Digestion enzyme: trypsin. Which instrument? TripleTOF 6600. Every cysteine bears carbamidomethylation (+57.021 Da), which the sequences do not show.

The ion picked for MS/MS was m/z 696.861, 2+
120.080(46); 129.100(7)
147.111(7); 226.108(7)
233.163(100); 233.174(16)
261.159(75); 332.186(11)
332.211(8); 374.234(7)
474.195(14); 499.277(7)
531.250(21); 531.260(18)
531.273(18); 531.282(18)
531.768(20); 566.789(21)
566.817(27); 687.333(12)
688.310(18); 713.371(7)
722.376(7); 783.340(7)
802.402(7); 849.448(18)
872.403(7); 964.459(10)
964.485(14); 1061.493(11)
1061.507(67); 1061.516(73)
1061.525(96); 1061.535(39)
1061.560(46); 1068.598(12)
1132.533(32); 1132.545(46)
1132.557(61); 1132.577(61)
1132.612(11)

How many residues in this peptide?
Number of residues: 12.

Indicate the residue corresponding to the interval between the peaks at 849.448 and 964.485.
The observed gap, 115.037, agrees with the residue mass of aspartate (D), 115.027.

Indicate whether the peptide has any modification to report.
Yes, this peptide carries oxidation on M7.

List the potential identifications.
FIAPDQM(+15.99)TVINK
Posterior probability: 99%
Next best: none found

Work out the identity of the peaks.
233.163 is a2; 1061.525 is y9; 261.159 is b2; 1132.577 is b10; 1132.557 is y10; 120.080 is Imm-F; 566.789 is y10++; 531.768 is y9++ isotope; 531.273 is y9++; 849.448 is y7; 964.485 is y8; 332.186 is b3; 129.100 is y1-H2O; 147.111 is y1; 374.234 is y3

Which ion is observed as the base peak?
m/z 233.163 is labelled a2, which refers to the first 2 residues (FI), charge 1+, minus CO.